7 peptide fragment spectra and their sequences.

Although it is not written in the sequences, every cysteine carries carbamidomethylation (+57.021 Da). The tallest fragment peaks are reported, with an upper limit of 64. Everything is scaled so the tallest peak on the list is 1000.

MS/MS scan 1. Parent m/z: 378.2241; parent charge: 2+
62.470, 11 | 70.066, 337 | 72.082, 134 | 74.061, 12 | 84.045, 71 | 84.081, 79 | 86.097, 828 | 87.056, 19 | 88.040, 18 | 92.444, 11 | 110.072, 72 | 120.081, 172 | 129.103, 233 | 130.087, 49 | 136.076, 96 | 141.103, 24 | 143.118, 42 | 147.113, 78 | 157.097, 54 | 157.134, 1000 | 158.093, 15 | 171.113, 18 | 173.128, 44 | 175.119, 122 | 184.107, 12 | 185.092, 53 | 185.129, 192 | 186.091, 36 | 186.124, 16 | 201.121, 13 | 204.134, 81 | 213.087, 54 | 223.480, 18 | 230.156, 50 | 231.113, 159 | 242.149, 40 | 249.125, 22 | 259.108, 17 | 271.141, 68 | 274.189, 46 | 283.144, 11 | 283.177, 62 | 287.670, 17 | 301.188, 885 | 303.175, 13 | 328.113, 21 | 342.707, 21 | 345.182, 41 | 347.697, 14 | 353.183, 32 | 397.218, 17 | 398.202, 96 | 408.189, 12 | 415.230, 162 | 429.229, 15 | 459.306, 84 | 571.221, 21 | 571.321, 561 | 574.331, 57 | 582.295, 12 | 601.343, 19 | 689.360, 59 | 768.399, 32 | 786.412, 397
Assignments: 70.066 Imm-P, 72.082 Imm-V, 84.081 Imm-K-NH3, 86.097 Imm-L/I, 87.056 Imm-N, 129.103 y1-H2O+, 130.087 y1-NH3+, 143.118 internal-LG-CO, 147.113 y1+, 157.097 internal-GV, 157.134 a2+, 171.113 internal-LG, 185.129 b2+, 186.124 y2-H2O+, 204.134 y2+, 242.149 b3+, 271.141 internal-GVN, 283.177 y3-H2O+, 301.188 y3+, 342.707 y7++, 397.218 y4-H2O+, 398.202 y4-NH3+, 415.230 y4+, 571.321 y6+
Top candidate: ALGVNPGK
How sure: confident, 99%
Competing matches: n/a
Share of listed intensity explained: 72%

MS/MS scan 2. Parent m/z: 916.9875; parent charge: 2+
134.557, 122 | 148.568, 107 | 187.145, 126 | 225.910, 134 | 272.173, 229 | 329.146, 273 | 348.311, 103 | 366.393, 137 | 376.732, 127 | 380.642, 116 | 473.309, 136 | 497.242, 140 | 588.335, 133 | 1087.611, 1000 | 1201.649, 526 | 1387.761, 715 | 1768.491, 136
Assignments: 329.146 b4-H2O+, 473.309 y4+, 588.335 y5+, 1087.611 y10+, 1201.649 y11+, 1387.761 y13+
Top candidate: STTGVSVNPAALFDVQVK
How sure: probable, 90%
Competing matches: n/a
Share of listed intensity explained: 65%

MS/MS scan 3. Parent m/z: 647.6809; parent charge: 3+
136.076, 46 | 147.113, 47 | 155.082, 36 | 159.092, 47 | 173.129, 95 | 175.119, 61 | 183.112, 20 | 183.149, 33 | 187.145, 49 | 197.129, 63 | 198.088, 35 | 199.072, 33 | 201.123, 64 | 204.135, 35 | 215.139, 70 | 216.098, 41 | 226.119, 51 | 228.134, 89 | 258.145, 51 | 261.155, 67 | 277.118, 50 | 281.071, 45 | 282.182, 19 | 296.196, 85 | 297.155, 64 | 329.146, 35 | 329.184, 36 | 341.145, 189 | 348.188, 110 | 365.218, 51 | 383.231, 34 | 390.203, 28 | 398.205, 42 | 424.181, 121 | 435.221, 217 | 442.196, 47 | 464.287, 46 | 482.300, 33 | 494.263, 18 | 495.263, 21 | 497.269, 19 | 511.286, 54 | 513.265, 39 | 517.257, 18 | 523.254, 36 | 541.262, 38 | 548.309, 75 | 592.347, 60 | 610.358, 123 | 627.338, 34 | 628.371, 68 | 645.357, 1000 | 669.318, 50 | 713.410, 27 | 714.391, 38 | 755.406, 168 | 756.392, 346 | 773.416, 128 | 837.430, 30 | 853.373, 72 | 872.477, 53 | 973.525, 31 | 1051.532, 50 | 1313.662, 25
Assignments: 147.113 y1+, 155.082 internal-PG, 173.129 internal-TV-CO, 183.112 internal-TV-H2O, 187.145 a2+, 197.129 b2-H2O+, 198.088 internal-QS-H2O, 201.123 internal-TV, 204.135 y2+, 215.139 b2+, 216.098 internal-QS, 226.119 internal-QP, 228.134 internal-VQ, 261.155 y3+, 296.196 b3-H2O+, 329.184 internal-TVQ, 341.145 internal-PGAD, 348.188 y4+, 435.221 y5+, 442.196 internal-PGADT, 511.286 b5-H2O+, 541.262 internal-PGADTV, 548.309 y6+, 610.358 b6-H2O+, 627.338 y7-H2O+, 628.371 b6+, 645.357 y7+, 755.406 y8-H2O+, 756.392 y8-NH3+, 773.416 y8+, 872.477 y9+, 973.525 y10+, 1051.532 b11-H2O+, 1313.662 y14+
Top candidate: LTVQSVPGADTVQPLSSGGK
How sure: confident, 99%
Competing matches: n/a
Share of listed intensity explained: 74%
From protein: Uncharacterized protein (BJF96_g99, A0AA45ARZ8)
Protein positions: 672-691
Taxon: Verticillium dahliae

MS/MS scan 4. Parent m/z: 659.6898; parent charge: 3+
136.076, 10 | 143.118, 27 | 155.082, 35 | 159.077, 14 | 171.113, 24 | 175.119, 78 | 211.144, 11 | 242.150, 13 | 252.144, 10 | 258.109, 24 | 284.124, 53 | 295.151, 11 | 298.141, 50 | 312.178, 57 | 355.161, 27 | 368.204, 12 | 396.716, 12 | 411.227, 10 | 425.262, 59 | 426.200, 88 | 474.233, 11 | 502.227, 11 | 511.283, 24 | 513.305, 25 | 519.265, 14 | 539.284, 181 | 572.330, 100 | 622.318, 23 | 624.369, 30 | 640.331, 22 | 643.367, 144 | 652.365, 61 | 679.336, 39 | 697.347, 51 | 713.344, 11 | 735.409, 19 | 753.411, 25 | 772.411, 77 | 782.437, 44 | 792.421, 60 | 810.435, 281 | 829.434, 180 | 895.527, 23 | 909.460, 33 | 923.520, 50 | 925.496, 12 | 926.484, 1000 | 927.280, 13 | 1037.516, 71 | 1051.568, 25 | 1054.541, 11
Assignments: 143.118 internal-GL-CO, 155.082 internal-PG, 159.077 internal-TG, 171.113 internal-GL, 175.119 y1+, 211.144 b2+, 242.150 internal-QI, 258.109 internal-EQ, 284.124 internal-PGE, 295.151 y2-NH3+, 298.141 internal-PAE, 312.178 y2+, 355.161 internal-PGEA, 411.227 b4+, 425.262 y3+, 426.200 internal-PAEQ, 502.227 internal-PGEAF, 519.265 y9-NH3++, 539.284 b5+, 572.330 y4+, 624.369 a6+, 640.331 internal-PAEQIT, 643.367 y5+, 652.365 b6+, 735.409 b7-H2O+, 753.411 b7+, 772.411 y6+, 782.437 a8+, 792.421 b8-H2O+, 810.435 b8+, 829.434 y7+, 895.527 a9+, 909.460 y8-NH3+, 923.520 b9+, 926.484 y8+, 1037.516 y9-NH3+, 1051.568 b10+, 1054.541 y9+
Top candidate: IPAEQITGLQPGEAFIHR
How sure: confident, 98%
Competing matches: n/a
Share of listed intensity explained: 92%

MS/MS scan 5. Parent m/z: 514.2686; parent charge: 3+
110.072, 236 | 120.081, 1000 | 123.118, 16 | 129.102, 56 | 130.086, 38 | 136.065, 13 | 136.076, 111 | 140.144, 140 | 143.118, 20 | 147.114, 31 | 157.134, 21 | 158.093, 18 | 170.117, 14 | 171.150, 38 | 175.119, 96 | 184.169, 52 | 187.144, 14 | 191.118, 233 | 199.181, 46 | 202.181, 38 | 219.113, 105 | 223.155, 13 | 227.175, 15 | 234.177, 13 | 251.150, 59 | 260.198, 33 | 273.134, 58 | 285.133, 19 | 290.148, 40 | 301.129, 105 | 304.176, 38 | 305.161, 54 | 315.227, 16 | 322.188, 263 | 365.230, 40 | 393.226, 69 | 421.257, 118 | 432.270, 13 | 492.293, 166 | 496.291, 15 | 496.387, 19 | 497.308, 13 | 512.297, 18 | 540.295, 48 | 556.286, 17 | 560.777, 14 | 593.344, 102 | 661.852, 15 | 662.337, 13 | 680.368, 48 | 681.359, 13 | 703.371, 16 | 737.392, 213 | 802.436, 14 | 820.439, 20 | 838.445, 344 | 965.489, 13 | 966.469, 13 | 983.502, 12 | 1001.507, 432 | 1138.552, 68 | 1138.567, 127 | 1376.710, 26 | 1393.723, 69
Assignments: 110.072 Imm-H, 120.081 Imm-F, 136.076 Imm-Y, 158.093 y1-NH3+, 175.119 y1+, 191.118 a2+, 219.113 b2+, 223.155 internal-LH-CO, 251.150 internal-LH, 273.134 internal-HY-CO, 290.148 b3+, 301.129 internal-HY, 304.176 y2-H2O+, 305.161 y2-NH3+, 322.188 y2+, 393.226 internal-AALH, 421.257 y3+, 492.293 y4+, 512.297 a5+, 540.295 b5+, 560.777 b11++, 593.344 y5+, 661.852 y12++, 680.368 y6+, 737.392 y7+, 820.439 y8-H2O+, 838.445 y8+, 983.502 y9-H2O+, 1001.507 y9+, 1138.567 y10+, 1376.710 y13-NH3+, 1393.723 y13+
Top candidate: FAALHYTGSTAVFR
How sure: confident, 99%
Competing matches: n/a
Share of listed intensity explained: 83%

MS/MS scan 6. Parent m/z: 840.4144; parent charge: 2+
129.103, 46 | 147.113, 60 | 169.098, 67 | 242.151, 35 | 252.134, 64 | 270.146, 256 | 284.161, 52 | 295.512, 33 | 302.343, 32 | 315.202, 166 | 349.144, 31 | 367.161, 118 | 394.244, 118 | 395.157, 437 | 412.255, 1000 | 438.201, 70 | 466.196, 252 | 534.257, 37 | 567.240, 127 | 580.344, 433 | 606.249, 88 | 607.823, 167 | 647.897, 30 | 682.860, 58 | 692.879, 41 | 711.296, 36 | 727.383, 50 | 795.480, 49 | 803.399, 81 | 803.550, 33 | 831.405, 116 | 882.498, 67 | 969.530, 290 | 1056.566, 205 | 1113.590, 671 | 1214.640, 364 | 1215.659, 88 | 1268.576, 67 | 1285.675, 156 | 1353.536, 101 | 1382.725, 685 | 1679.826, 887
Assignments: 129.103 y1-H2O+, 147.113 y1+, 169.098 internal-AP, 252.134 internal-PAT-H2O, 270.146 internal-PAT, 315.202 y3+, 367.161 a4+, 394.244 y4-H2O+, 395.157 b4+, 412.255 y4+, 438.201 a5+, 466.196 b5+, 567.240 b6+, 580.344 y6+, 606.249 b7-H2O+, 607.823 y13++, 682.860 y15-H2O++, 711.296 b8+, 727.383 y16++, 795.480 y8+, 831.405 p-H2O++, 882.498 y9+, 969.530 y10+, 1056.566 y11+, 1113.590 y12+, 1214.640 y13+, 1268.576 b14+, 1285.675 y14+, 1382.725 y15+, 1679.826 p+
Top candidate: [Gln->pyro-Glu]-QDAPATGSSSSKPAPPAK
How sure: confident, 99%
Competing matches: n/a
Share of listed intensity explained: 92%

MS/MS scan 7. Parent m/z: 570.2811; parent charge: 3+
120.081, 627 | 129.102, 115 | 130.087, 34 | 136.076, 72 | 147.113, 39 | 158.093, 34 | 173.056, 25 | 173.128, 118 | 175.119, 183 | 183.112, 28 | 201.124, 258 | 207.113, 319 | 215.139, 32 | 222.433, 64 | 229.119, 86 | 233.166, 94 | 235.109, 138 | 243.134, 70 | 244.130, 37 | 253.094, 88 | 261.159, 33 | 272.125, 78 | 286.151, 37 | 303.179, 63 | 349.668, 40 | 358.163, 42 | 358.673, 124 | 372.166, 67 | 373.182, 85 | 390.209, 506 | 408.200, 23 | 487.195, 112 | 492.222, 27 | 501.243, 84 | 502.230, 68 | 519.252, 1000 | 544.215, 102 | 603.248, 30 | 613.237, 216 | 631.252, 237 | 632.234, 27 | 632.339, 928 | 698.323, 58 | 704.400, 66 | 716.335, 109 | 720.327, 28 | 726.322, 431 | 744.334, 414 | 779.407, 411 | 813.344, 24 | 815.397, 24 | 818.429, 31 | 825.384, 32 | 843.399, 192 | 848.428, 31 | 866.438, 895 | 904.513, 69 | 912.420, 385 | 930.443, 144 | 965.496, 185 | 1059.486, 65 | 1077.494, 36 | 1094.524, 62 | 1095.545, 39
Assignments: 120.081 Imm-F, 158.093 y1-NH3+, 173.056 internal-DG, 173.128 internal-SL-CO, 175.119 y1+, 183.112 internal-SL-H2O, 201.124 internal-SL, 207.113 a2+, 215.139 internal-LE-CO, 233.166 internal-FL-CO, 235.109 b2+, 243.134 internal-LE, 253.094 internal-HD, 261.159 internal-FL, 286.151 y2-NH3+, 303.179 y2+, 372.166 b3+, 373.182 y3-NH3+, 390.209 y3+, 487.195 b4+, 501.243 y4-H2O+, 502.230 y4-NH3+, 519.252 y4+, 544.215 b5+, 613.237 b6-H2O+, 631.252 b6+, 632.339 y5+, 716.335 a7+, 726.322 b7-H2O+, 744.334 b7+, 779.407 y6+, 825.384 b8-H2O+, 843.399 b8+, 848.428 y7-H2O+, 866.438 y7+, 912.420 b9-H2O+, 930.443 b9+, 965.496 y8+, 1059.486 b10-H2O+, 1077.494 b10+
Top candidate: SFHDGSLVSFLESQR
How sure: confident, 99%
Competing matches: n/a
Share of listed intensity explained: 88%

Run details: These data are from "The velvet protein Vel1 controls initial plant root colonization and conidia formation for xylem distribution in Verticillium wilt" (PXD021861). The sample under study is from Verticillium dahliae JR2. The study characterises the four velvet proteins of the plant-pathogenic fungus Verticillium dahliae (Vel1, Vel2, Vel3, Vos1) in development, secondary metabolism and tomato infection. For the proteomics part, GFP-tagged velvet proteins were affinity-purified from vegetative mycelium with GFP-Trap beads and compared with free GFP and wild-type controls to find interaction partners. Peptides were generated by digestion with trypsin. Data were collected on Q Exactive HF. The software merged each recognised isotope cluster into one peak at charge 1.